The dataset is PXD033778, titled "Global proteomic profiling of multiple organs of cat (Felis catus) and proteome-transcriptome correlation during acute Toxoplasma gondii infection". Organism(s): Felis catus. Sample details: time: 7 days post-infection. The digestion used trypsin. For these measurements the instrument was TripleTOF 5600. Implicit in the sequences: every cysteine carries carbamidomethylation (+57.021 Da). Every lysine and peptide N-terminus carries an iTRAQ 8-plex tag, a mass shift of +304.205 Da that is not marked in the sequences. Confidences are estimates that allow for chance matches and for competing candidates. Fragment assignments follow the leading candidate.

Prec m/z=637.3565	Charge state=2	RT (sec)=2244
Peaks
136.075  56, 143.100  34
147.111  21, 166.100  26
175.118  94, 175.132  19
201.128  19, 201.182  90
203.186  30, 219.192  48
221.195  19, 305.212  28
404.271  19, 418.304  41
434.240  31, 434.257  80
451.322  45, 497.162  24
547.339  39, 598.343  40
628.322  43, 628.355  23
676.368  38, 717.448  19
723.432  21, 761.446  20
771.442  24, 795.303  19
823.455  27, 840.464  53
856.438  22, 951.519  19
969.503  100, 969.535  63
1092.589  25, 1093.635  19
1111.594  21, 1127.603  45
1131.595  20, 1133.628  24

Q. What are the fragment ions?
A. {"175.118": "y1", "598.343": "y4", "840.464": "y6", "434.257": "b1", "547.339": "b2", "823.455": "b4", "434.240": "y3-NH3", "628.355": "precursor-H2O²⁺", "136.075": "imm Y", "305.212": "cleaved tag"}

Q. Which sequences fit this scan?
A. ELEFYLR (98%)

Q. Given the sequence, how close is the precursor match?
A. Using the theoretical m/z of 637.3583, one obtains an error of -2.9 ppm.

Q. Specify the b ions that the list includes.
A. b1, b2 and b4.

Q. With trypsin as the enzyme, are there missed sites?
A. It has none.

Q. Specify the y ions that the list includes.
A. y1, y4 and y6.